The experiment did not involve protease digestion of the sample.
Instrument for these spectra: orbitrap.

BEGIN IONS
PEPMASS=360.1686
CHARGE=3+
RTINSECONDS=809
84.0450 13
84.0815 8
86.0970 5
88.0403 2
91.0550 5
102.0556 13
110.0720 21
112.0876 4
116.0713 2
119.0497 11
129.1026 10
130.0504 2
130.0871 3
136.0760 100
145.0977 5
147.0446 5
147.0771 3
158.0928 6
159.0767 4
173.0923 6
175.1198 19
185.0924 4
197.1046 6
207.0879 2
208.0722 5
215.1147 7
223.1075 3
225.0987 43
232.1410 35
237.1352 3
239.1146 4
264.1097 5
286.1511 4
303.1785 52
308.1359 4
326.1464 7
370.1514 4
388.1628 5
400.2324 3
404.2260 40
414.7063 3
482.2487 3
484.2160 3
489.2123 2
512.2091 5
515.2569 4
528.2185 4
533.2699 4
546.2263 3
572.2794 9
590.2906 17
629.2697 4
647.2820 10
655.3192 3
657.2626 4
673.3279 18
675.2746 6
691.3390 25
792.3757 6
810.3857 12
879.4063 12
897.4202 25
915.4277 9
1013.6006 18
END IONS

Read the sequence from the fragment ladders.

Converting the precursor at m/z 360.1686 (3+) to neutral mass gives 1077.484 Da.

Stepping through the y ions from the C-terminus, beginning from water plus a proton (19.018):
y1 175.1198: +156.1020 = R
y2 232.1410: +57.0212 = G
y3 303.1785: +71.0375 = A
y4 404.2260: +101.0475 = T
y5 533.2699: +129.0439 = E
y6 590.2906: +57.0207 = G
y7 691.3390: +101.0484 = T
y9 915.4277: +224.0887 = possibly H + S
Final y -> MH+: 163.06 = Y

b-ion series, N-terminus onward, starting at 1.007 (a proton):
b 388.1628: +387.1555 = a gap (residues unknown)
b 489.2123: +101.0495 = T
b 675.2746: +186.0623 = possibly W, or A + D, or E + G

Putting the steps together: Y<gap 224.0887>TGETAGR. This is not a full sequence.

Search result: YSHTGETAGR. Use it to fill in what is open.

The gap of 224.0887 is SH, calculated 224.091.
Its calculated mass is 1077.484 Da, and the precursor gives 1077.484.

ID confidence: 99%
Interpreted peaks: y1 (175.1198); y2 (232.1410); y3 (303.1785); y4 (404.2260); y5 (533.2699); y6 (590.2906); y7 (691.3390); y8^2 (414.7063); y9 (915.4277); b3 (388.1628); b4 (489.2123); b6 (675.2746); y1-NH3 (158.0928); y2-NH3 (215.1147); y3-NH3 (286.1511); y5-H2O (515.2569); y6-H2O (572.2794); y7-H2O (673.3279); y8-H2O (810.3857); y9-H2O (897.4202); b3-H2O (370.1514); b5-H2O (528.2185); b6-H2O (657.2626); a2 (223.1075); a6 (647.2820); TA-CO internal (145.0977); TG internal (159.0767); TA internal (173.0923); SH-CO internal (197.1046); SH-H2O internal (207.0879); SH internal (225.0987); HT internal (239.1146); SHT-H2O internal (308.1359); SHT internal (326.1464); imm(E-H2O) (84.0450); imm(E) (102.0556); imm(H) (110.0720); imm(R-NH3) (112.0876); imm(Y) (136.0760)